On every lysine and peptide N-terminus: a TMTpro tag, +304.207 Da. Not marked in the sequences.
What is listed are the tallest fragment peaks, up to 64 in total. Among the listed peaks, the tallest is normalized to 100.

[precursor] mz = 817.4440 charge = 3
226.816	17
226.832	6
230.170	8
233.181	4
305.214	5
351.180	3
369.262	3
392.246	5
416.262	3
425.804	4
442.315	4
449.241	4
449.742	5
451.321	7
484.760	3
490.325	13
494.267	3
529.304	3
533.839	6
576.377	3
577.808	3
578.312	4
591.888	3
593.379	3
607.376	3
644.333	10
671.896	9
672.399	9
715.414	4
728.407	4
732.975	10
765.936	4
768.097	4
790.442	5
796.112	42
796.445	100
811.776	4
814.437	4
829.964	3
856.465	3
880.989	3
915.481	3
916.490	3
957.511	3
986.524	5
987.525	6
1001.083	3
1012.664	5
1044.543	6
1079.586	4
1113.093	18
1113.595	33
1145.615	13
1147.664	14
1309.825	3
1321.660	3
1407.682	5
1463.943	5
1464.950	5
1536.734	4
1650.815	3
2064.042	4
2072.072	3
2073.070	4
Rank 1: KLESFESTQTQM[Oxidation]AGLR
Confidence: probable, 90%
Not ruled out: none
Formula: C93[13C]14H178N24[15N]4O34S
Calculated monoisotopic mass: 2449.3132 Da
Error: -1.2 ppm
Intensity explained: 48%
Cleavages seen: 10 of 15
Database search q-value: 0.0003
Stretches of unproven order: T10-M12, A13-R16
Marked peaks: tag ion 305.214, b1^2 369.262, y4 416.262, b2^2 425.804, b3^2 490.325, b4^2 533.839, b5^2 607.376, b6^2 671.896, b6^2 M+1 672.399, b7^2 715.414, y7-CH4SO 728.407, b8^2 765.936, precursor-CH4SO^3 796.112, precursor-CH4SO^3 M+1 796.445, precursor-NH3^3 811.776, b9^2 829.964, y8-CH4SO 856.465, y9-CH4SO 957.511, b13-H2O^2 1044.543, y13-CH4SO 1407.682, y14-CH4SO 1536.734
Another precursor seems to contribute: SHDGLTAPAIAVEKK (3+, m/z 817.16): y1 451.321, b2 529.304, b3 644.333, b5 814.437, b6 915.481, b7 986.524, y3 1012.664, y8 1463.943

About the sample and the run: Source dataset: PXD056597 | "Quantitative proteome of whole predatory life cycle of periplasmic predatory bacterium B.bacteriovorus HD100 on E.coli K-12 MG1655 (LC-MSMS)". Sample source (organism): Bdellovibrio bacteriovorus HD100. Recorded for this sample: strain: HD100 and K-12 MG1655; material: cell pellet; genotype: wild type; medium: Ca/HEPES buffer. The digesting enzyme was trypsin. Spectra from Orbitrap Fusion Lumos.